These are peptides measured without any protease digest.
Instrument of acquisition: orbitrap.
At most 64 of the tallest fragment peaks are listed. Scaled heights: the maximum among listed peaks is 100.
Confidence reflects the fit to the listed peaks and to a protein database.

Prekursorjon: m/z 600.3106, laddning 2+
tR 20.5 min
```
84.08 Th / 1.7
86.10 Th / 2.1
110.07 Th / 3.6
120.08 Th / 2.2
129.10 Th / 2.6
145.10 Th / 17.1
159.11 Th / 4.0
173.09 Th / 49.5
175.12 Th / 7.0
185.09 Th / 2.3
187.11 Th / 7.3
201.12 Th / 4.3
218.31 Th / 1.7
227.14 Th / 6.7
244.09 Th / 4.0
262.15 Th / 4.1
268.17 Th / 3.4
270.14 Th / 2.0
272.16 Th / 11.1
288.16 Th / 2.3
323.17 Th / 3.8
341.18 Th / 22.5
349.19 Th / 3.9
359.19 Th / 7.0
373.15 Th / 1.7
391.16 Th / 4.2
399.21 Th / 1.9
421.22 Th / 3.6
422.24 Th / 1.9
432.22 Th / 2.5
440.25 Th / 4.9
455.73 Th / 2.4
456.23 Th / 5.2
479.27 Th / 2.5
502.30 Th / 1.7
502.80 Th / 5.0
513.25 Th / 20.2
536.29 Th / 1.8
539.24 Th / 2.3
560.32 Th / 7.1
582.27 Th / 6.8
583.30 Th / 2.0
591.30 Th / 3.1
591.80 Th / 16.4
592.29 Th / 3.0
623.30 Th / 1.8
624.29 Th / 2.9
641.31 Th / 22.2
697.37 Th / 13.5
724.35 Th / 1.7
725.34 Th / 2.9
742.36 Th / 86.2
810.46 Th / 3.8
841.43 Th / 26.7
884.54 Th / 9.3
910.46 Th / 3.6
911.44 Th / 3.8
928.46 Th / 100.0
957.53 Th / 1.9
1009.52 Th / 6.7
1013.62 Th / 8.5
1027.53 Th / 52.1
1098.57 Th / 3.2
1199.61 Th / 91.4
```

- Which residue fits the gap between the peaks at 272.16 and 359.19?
  Observed 87.03, residue mass 87.03, matched to serine (S).

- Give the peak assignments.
  - immonium H, 110.07
- a2, 145.10
- internal-VS-CO, 159.11
- b2, 173.09
- y1, 175.12
- internal-VS, 187.11
- internal-VT, 201.12
- y2, 262.15
- internal-SVT-H2O, 270.14
- b3, 272.16
- internal-SVT, 288.16
- b4-H2O, 341.18
- b4, 359.19
- y3, 399.21
- y8++, 421.22
- b5-H2O, 440.25
- y9-H2O++, 455.73
- y4, 456.23
- y5, 513.25
- precursor-H2O++, 591.30
- precursor-NH3++, 591.80
- y6-H2O, 623.30
- y6-NH3, 624.29
- y6, 641.31
- y7-H2O, 724.35
- y7-NH3, 725.34
- y7, 742.36
- y8, 841.43
- y9-H2O, 910.46
- y9-NH3, 911.44
- y9, 928.46
- y10-H2O, 1009.52
- y10, 1027.53
- y11, 1098.57
- precursor, 1199.61

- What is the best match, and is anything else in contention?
  TAVSVTQGGHSR
Confidence: 99%